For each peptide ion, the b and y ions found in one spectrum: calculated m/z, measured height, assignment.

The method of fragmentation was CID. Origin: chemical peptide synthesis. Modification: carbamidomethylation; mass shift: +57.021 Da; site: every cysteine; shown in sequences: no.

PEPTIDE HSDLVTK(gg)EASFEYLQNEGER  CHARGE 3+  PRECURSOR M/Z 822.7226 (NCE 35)
    304.162;5% (y2+)
    327.166;1% (b6++)
    340.125;7% (b3+)
    361.183;24% (y3+)
    366.667;1% (y6++)
    423.209;2% (y7++)
    453.209;17% (b4+)
    490.226;21% (y4+)
    504.741;5% (y8++)
    512.757;5% (b8++)
    548.275;9% (b9++)
    552.278;82% (b5+)
    569.262;4% (y9++)
    591.791;7% (b10++)
    604.269;82% (y5+)
    642.796;8% (y10++)
    653.325;35% (b6+)
    665.325;13% (b11++)
    686.312;5% (y11++)
    721.831;20% (y12++)
    729.847;25% (b12++)
    732.327;100% (y6+)
    786.352;7% (y13++)
    811.378;58% (b13++)
    845.411;85% (y7+)
    867.920;36% (b14++)
    895.463;11% (b7+)
    907.421;19% (y14++)
    931.950;43% (b15++)
    957.945;20% (y15++)
    988.971;5% (b16++)
    1007.479;9% (y16++)
    1008.474;98% (y8+)
    1024.506;13% (b8+)
    1053.492;23% (b17++)
    1064.021;4% (y17++)
    1082.003;3% (b18++)
    1095.543;17% (b9+)
    1121.535;24% (y18++)
    1137.517;57% (y9+)
    1146.524;17% (b19++)
    1165.051;21% (y19++)
    1182.575;8% (b10+)
    1284.585;24% (y10+)
    1329.643;4% (b11+)
    1371.618;21% (y11+)
    1442.655;8% (y12+)
    1458.686;2% (b12+)
    1571.697;3% (y13+)
    1621.749;2% (b13+)

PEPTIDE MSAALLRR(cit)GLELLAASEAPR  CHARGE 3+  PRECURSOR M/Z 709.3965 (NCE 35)
    272.172;19% (y2+)
    343.209;17% (y3+)
    472.251;20% (y4+)
    535.811;1% (b10++)
    559.283;28% (y5+)
    585.330;1% (y11++)
    600.332;15% (b11++)
    630.321;31% (y6+)
    656.874;32% (b12++)
    692.383;8% (y13++)
    701.358;25% (y7+)
    713.416;5% (b13++)
    748.935;33% (b14++)
    784.453;54% (b15++)
    814.442;6% (y8+)
    826.976;2% (y15++)
    827.969;27% (b16++)
    883.518;31% (y16++)
    892.490;10% (b17++)
    900.508;1% (b8+)
    919.036;7% (y17++)
    928.009;100% (b18++)
    976.535;2% (b19++)

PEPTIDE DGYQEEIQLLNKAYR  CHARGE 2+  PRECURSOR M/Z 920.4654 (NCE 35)
    336.119;2% (b3+)
    338.182;5% (y2+)
    409.219;10% (y3+)
    464.178;2% (b4+)
    537.314;8% (y4+)
    593.220;5% (b5+)
    624.359;4% (y10++)
    651.357;31% (y5+)
    688.880;9% (y11++)
    722.263;8% (b6+)
    752.910;10% (y12++)
    764.441;30% (y6+)
    833.410;1% (b14++)
    834.441;10% (y13++)
    835.347;10% (b7+)
    862.952;100% (y14++)
    877.525;32% (y7+)
    963.405;5% (b8+)
    1005.584;49% (y8+)
    1076.490;11% (b9+)
    1118.668;29% (y9+)
    1189.573;7% (b10+)
    1247.711;20% (y10+)
    1303.616;1% (b11+)
    1376.753;12% (y11+)
    1502.749;4% (b13+)
    1504.812;3% (y12+)
    1665.812;5% (b14+)

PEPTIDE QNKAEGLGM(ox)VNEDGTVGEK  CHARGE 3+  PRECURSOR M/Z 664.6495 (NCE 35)
    276.155;2% (y2+)
    333.177;25% (y3+)
    353.174;3% (y7++)
    371.204;2% (b3+)
    399.709;3% (b8++)
    432.245;25% (y4+)
    442.241;4% (b4+)
    473.227;21% (b9++)
    474.717;10% (y9++)
    522.761;35% (b10++)
    524.251;19% (y10++)
    533.293;4% (y5+)
    571.283;29% (b5+)
    579.782;21% (b11++)
    590.314;34% (y6+)
    597.769;13% (y11++)
    626.280;31% (y12++)
    628.305;3% (b6+)
    644.304;34% (b12++)
    682.822;6% (y13++)
    701.817;17% (b13++)
    705.341;52% (y7+)
    711.332;31% (y14++)
    730.328;2% (b14++)
    741.389;11% (b7+)
    775.854;7% (y15++)
    780.852;13% (b15++)
    798.410;8% (b8+)
    811.372;4% (y16++)
    830.386;12% (b16++)
    834.384;46% (y8+)
    858.896;2% (b17++)
    875.420;12% (y17++)
    923.418;19% (b18++)
    932.441;10% (y18++)
    945.446;8% (b9+)
    948.427;100% (y9+)
    1044.514;6% (b10+)
    1047.495;31% (y10+)
    1251.552;4% (y12+)

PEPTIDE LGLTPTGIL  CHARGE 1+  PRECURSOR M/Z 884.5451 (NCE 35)
    385.245;1% (b4+)
    482.297;10% (b5+)
    500.308;100% (y5+)
    583.345;8% (b6+)
    601.356;17% (y6+)
    640.366;17% (b7+)
    714.440;4% (y7+)
    753.451;78% (b8+)
    771.461;6% (y8+)

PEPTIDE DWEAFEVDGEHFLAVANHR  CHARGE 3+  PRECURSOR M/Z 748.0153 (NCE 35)
    302.114;16% (b2+)
    334.185;4% (y6++)
    426.221;1% (y3+)
    431.156;20% (b3+)
    497.258;8% (y4+)
    502.193;13% (b4+)
    596.326;2% (y5+)
    597.312;6% (y10++)
    625.823;16% (y11++)
    649.262;11% (b5+)
    658.265;2% (b11++)
    667.363;13% (y6+)
    683.337;31% (y12++)
    731.799;20% (b12++)
    732.871;50% (y13++)
    778.304;8% (b6+)
    780.448;2% (y7+)
    788.341;12% (b13++)
    797.392;60% (y14++)
    823.860;7% (b14++)
    870.926;100% (y15++)
    873.394;2% (b15++)
    877.373;5% (b7+)
    906.445;81% (y16++)
    927.516;4% (y8+)
    970.966;81% (y17++)
    992.400;4% (b8+)
    1034.463;7% (b18++)
    1064.575;1% (y9+)
    1250.639;2% (y11+)
    1646.712;1% (b14+)

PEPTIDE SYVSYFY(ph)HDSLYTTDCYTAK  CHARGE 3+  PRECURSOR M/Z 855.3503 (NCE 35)
    251.103;7% (b2+)
    319.198;7% (y3+)
    350.171;9% (b3+)
    379.163;1% (y6++)
    437.203;4% (b4+)
    480.211;8% (y8++)
    482.261;6% (y4+)
    561.742;28% (y9++)
    564.215;2% (b8++)
    600.266;6% (b5+)
    618.284;2% (y10++)
    621.729;4% (b9++)
    642.292;27% (y5+)
    661.800;1% (y11++)
    665.245;18% (b10++)
    719.314;7% (y12++)
    721.787;17% (b11++)
    747.335;6% (b6+)
    757.319;61% (y6+)
    787.843;6% (y13++)
    803.319;36% (b12++)
    858.366;2% (y7+)
    904.366;10% (b14++)
    909.358;10% (y14++)
    959.414;100% (y8+)
    961.880;17% (b15++)
    982.892;34% (y15++)
    990.365;5% (b7+)
    1041.895;8% (b16++)
    1064.424;30% (y16++)
    1107.940;92% (y17++)
    1122.477;54% (y9+)
    1123.427;36% (b17++)
    1127.423;5% (b8+)
    1157.474;13% (y18++)
    1173.950;16% (b18++)
    1209.469;14% (b19++)
    1235.561;3% (y10+)
    1239.006;3% (y19++)
    1242.450;2% (b9+)
    1322.593;4% (y11+)
    1329.482;11% (b10+)
    1437.620;1% (y12+)
    1442.566;30% (b11+)
    1605.630;11% (b12+)
    1706.677;1% (b13+)

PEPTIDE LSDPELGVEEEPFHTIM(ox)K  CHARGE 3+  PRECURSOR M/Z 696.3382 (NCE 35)
    201.123;1% (b2+)
    316.150;5% (b3+)
    445.234;1% (y7++)
    509.755;2% (y8++)
    542.246;2% (b5+)
    638.798;3% (y10++)
    655.330;5% (b6+)
    688.332;3% (y11++)
    716.842;17% (y12++)
    773.385;6% (y13++)
    811.420;1% (b8+)
    837.906;4% (y14++)
    886.432;100% (y15++)
    889.460;2% (y7+)
    943.946;79% (y16++)
    987.462;29% (y17++)
    1069.505;1% (b10+)